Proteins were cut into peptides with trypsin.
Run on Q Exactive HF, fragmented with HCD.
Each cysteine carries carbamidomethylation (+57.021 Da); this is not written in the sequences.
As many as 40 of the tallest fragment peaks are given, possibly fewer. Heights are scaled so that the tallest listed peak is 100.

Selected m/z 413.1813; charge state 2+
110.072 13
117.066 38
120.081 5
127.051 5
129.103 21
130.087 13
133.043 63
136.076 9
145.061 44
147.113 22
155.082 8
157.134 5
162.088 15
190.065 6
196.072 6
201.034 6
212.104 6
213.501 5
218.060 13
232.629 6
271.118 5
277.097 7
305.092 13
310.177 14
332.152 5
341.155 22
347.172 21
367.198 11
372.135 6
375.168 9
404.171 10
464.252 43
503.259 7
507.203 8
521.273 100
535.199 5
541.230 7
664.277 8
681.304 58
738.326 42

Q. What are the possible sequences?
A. SGCGPGYK, 0.99

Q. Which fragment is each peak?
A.
a2 117.066
b2-H2O 127.051
y1-H2O 129.103
y1-NH3 130.087
imm. C(cam) 133.043
imm. Y 136.076
b2 145.061
y1 147.113
internal GP 155.082
internal GC-CO 190.065
internal GPG 212.104
internal GC 218.060
y4^2 232.629
a3 277.097
b3 305.092
y2 310.177
y6^2 341.155
y3 367.198
internal GCGP 372.135
internal GPGY 375.168
y4 464.252
y5 521.273
y6-NH3 664.277
y6 681.304
y7 738.326

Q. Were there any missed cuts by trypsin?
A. None.

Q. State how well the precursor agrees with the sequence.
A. Calculation gives m/z 413.1816, hence an error of -0.8 ppm.

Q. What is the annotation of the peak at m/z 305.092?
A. The ion observed at m/z 305.092 is b3. It represents the first 3 residues (SGC), charge 1+.

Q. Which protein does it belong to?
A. Methanethiol oxidase (selenbp1, Q6PHD9), residues 6 to 13.